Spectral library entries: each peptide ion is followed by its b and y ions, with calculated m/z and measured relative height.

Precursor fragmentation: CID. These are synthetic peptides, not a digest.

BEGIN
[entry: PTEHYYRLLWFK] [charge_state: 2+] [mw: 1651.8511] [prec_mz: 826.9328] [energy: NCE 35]
m/z I assignment
294.181 184 y2
328.150 35 b3
396.172 18 b6(2+)
431.769 1 y6(2+)
465.209 55 b4
474.222 48 b7(2+)
480.261 348 y3
513.300 8 y7(2+)
530.764 83 b8(2+)
587.306 164 b9(2+)
593.345 110 y4
628.273 137 b5
663.361 492 y9(2+)
680.346 755 b10(2+)
706.429 102 y5
727.883 270 y10(2+)
753.880 1000 b11(2+)
778.406 210 y11(2+)
791.336 114 b6
862.530 145 y6
947.437 129 b7
1025.593 284 y7
1060.521 191 b8
1173.605 720 b9
1188.656 303 y8
1325.715 158 y9
1359.684 452 b10
1454.758 19 y10
1506.753 112 b11
1555.806 10 y11
END

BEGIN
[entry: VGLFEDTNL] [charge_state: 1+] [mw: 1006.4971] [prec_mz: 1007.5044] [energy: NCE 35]
m/z I assignment
347.193 12 y3
417.250 42 b4
462.219 28 y4
546.292 253 b5
591.262 205 y5
661.319 593 b6
738.330 222 y6
762.367 583 b7
851.415 141 y7
876.410 1000 b8
908.436 30 y8
END

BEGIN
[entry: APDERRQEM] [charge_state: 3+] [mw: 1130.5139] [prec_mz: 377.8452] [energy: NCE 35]
m/z I assignment
150.058 9 y1
169.097 34 b2
279.101 1 y2
282.134 3 y4(2+)
284.124 64 b3
285.138 11 b5(2+)
360.185 76 y5(2+)
363.188 32 b6(2+)
407.159 4 y3
424.706 274 y6(2+)
427.217 7 b7(2+)
482.219 628 y7(2+)
491.739 40 b8(2+)
530.746 1000 y8(2+)
563.261 1 y4
569.268 1 b5
719.362 1 y5
END

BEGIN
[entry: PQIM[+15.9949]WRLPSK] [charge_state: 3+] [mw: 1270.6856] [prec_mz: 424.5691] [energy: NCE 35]
m/z I assignment
147.113 90 y1
166.102 5 y3(2+)
222.644 4 y4(2+)
226.119 346 b2
234.145 22 y2
300.695 10 y5(2+)
331.198 86 y3
339.203 88 b3
393.735 59 y6(2+)
414.713 130 b6(2+)
444.282 43 y4
467.252 191 y7(2+)
471.255 140 b7(2+)
486.238 48 b4
519.781 93 b8(2+)
523.794 1000 y8(2+)
563.297 714 b9(2+)
587.824 497 y9(2+)
600.383 20 y5
672.317 9 b5
786.462 55 y6
828.419 15 b6
933.497 16 y7
941.503 32 b7
1038.555 1 b8
1046.582 3 y8
END

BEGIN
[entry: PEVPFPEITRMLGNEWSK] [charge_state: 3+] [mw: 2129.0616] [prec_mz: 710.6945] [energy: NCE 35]
m/z I assignment
227.103 73 b2
234.145 2 y2
275.137 1 y4(2+)
326.171 91 b3
332.158 1 y5(2+)
417.211 1 y7(2+)
420.224 6 y3
423.224 3 b4
549.267 3 y4
560.782 3 y9(2+)
570.292 7 b5
583.814 3 b10(2+)
611.306 2 y10(2+)
649.334 7 b11(2+)
663.310 2 y5
667.345 9 b6
667.848 9 y11(2+)
720.331 7 y6
732.369 2 y12(2+)
734.387 1 b13(2+)
780.896 46 y13(2+)
791.408 2 b14(2+)
796.388 4 b7
833.415 3 y7
854.430 28 y14(2+)
855.930 9 b15(2+)
902.956 1000 y15(2+)
909.472 3 b8
948.969 2 b16(2+)
952.490 249 y16(2+)
964.456 3 y8
992.485 4 b17(2+)
1010.519 1 b9
1017.012 40 y17(2+)
1166.620 1 b10
1221.604 1 y10
1297.661 1 b11
1463.731 1 y12
1560.784 1 y13
1707.852 1 y14
END

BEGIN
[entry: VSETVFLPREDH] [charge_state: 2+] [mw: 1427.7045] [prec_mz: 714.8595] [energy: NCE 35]
m/z I assignment
271.104 33 y2
316.150 18 b3
383.696 10 y6(2+)
400.146 33 y3
417.198 103 b4
457.230 22 y7(2+)
506.764 25 y8(2+)
515.290 20 b9(2+)
516.266 107 b5
556.247 25 y4
557.288 112 y9(2+)
579.811 2 b10(2+)
621.809 124 y10(2+)
637.325 8 b11(2+)
653.300 1000 y5
663.335 44 b6
665.325 102 y11(2+)
766.384 350 y6
776.419 83 b7
913.453 934 y7
1012.521 140 y8
1029.573 15 b9
1113.569 58 y9
1158.615 57 b10
1242.611 11 y10
1273.642 130 b11
1329.643 3 y11
END

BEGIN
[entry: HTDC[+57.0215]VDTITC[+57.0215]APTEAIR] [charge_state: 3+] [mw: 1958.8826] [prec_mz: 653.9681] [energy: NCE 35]
m/z I assignment
239.114 5 b2
288.203 46 y2
295.169 4 y5(2+)
307.124 10 b5(2+)
343.695 280 y6(2+)
354.141 5 b3
359.240 61 y3
364.637 11 b6(2+)
379.214 52 y7(2+)
415.161 52 b7(2+)
459.229 99 y8(2+)
471.703 233 b8(2+)
488.283 56 y4
509.753 290 y9(2+)
514.171 40 b4
522.227 322 b9(2+)
566.295 41 y10(2+)
589.330 100 y5
602.242 152 b10(2+)
613.240 40 b5
637.761 762 b11(2+)
674.332 18 y12(2+)
686.287 1000 b12(2+)
686.383 1000 y6
723.867 11 y13(2+)
728.267 59 b6
736.811 15 b13(2+)
757.420 418 y7
801.332 54 b14(2+)
803.882 7 y14(2+)
829.315 140 b7
836.851 190 b15(2+)
893.393 670 b16(2+)
911.919 8 y16(2+)
917.451 354 y8
942.399 248 b8
1018.499 296 y9
1043.446 66 b9
1131.583 9 y10
1203.477 38 b10
1232.630 2 y11
1274.514 99 b11
1347.657 1 y12
END

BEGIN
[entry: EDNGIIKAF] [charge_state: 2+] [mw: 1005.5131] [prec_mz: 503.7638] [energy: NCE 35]
m/z I assignment
166.086 225 y1
237.123 171 y2
245.077 37 b2
296.197 1 y5(2+)
359.120 22 b3
365.218 689 y3
381.729 28 y7(2+)
416.141 25 b4
421.224 203 b8(2+)
439.243 11 y8(2+)
478.302 1000 y4
529.225 94 b5
591.386 71 y5
642.309 94 b6
648.408 102 y6
762.451 88 y7
770.404 119 b7
841.441 224 b8
877.478 6 y8
END

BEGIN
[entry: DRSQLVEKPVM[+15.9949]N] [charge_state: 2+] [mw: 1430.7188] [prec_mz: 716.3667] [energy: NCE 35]
m/z I assignment
272.135 30 b2
280.096 128 y2
350.193 2 b6(2+)
359.167 134 b3
367.181 14 y6(2+)
379.165 17 y3
414.714 18 b7(2+)
473.257 25 y8(2+)
476.217 354 y4
478.762 17 b8(2+)
487.226 56 b4
527.288 57 b9(2+)
537.287 47 y9(2+)
576.822 91 b10(2+)
580.803 38 y10(2+)
600.310 242 b5
604.312 213 y5
650.340 503 b11(2+)
658.853 789 y11(2+)
699.378 674 b6
733.355 101 y6
828.421 565 b7
832.423 91 y7
945.507 38 y8
956.516 1000 b8
1053.569 12 b9
1073.566 41 y9
1152.637 144 b10
1160.598 34 y10
1299.673 55 b11
1316.699 3 y11
END

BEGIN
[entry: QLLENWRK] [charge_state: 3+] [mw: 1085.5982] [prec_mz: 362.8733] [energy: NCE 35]
m/z I assignment
147.113 52 y1
152.111 2 y2(2+)
242.150 53 b2
245.150 35 y3(2+)
302.172 638 y4(2+)
303.214 31 y2
355.234 7 b3
366.693 417 y5(2+)
423.235 1000 y6(2+)
470.754 63 b7(2+)
479.777 85 y7(2+)
484.277 21 b4
489.293 29 y3
598.320 2 b5
603.336 9 y4
732.379 1 y5
END

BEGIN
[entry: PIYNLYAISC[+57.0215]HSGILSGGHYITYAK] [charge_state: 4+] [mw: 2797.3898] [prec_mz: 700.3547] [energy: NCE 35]
m/z I assignment
211.144 97 b2
218.150 23 y2
298.176 9 y5(2+)
318.168 20 y8(3+)
337.175 19 y9(3+)
366.186 5 y10(3+)
374.207 81 b3
381.213 29 y3
441.575 26 y12(3+)
448.237 69 y7(2+)
460.582 16 y13(3+)
476.748 67 y8(2+)
482.261 62 y4
488.250 113 b4
489.593 42 y14(3+)
505.259 62 y9(2+)
535.279 183 y15(3+)
548.775 151 y10(2+)
588.623 47 y16(3+)
595.345 138 y5
601.334 265 b5
605.317 159 y11(2+)
617.633 238 y17(3+)
661.859 38 y12(2+)
666.824 73 b11(2+)
679.007 419 y19(3+)
681.004 163 b19(3+)
690.370 224 y13(2+)
710.340 19 b12(2+)
733.886 1000 y14(2+)
735.358 106 b20(3+)
738.851 115 b13(2+)
758.408 246 y6
764.398 88 b6
771.056 416 y21(3+)
773.053 96 b21(3+)
802.415 276 y15(2+)
806.735 62 b22(3+)
835.435 176 b7
882.430 158 y16(2+)
884.769 51 b24(3+)
895.451 80 b16(2+)
895.467 80 y7
925.946 846 y17(2+)
948.519 51 b8
1009.510 149 y9
1018.007 431 y19(2+)
1035.551 26 b9
1096.542 132 y10
1099.539 436 y20(2+)
1102.533 38 b20(2+)
1156.081 38 y21(2+)
1195.582 17 b10
1209.599 77 b22(2+)
1209.626 77 y11
1322.710 9 y12
1379.732 12 y13
1419.673 8 b12
1466.764 6 y14
1603.823 12 y15
1789.894 5 b16
END